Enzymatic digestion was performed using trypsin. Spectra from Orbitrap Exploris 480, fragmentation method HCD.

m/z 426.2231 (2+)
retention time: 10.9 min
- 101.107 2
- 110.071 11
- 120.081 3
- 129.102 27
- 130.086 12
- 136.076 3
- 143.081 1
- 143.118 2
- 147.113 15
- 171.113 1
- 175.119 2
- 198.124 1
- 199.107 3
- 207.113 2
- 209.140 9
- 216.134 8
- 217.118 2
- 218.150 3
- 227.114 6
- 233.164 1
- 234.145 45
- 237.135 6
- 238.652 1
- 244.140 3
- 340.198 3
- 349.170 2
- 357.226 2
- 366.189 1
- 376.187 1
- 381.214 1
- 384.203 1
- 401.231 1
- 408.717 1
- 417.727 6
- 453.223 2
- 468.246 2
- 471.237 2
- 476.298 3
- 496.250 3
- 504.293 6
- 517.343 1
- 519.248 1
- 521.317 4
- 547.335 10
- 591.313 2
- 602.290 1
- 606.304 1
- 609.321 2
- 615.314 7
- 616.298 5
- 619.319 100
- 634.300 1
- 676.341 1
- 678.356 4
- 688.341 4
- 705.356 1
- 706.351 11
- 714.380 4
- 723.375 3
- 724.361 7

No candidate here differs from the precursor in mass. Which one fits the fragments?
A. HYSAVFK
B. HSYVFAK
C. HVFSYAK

The answer is C.

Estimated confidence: 99%
Identified fragments:
129.102: y1-H2O
147.113: y1
130.086: y1-NH3
110.071: immonium H
209.140: a2
615.314: y5
227.114: b4-H2O^2+
237.135: b2
714.380: y6
120.081: immonium F
218.150: y2
136.076: immonium Y
471.237: b4
101.107: immonium K
453.223: b4-H2O
468.246: y4
634.300: b5
606.304: a5
366.189: b3-H2O
384.203: b3
381.214: y3
Probable second peptide in the scan: SRLFDSK [z=2] - y2 234.145, b2 244.140, y3 349.170, b3 357.226, b4 504.293, y5 609.321, b5 619.319, b6 706.351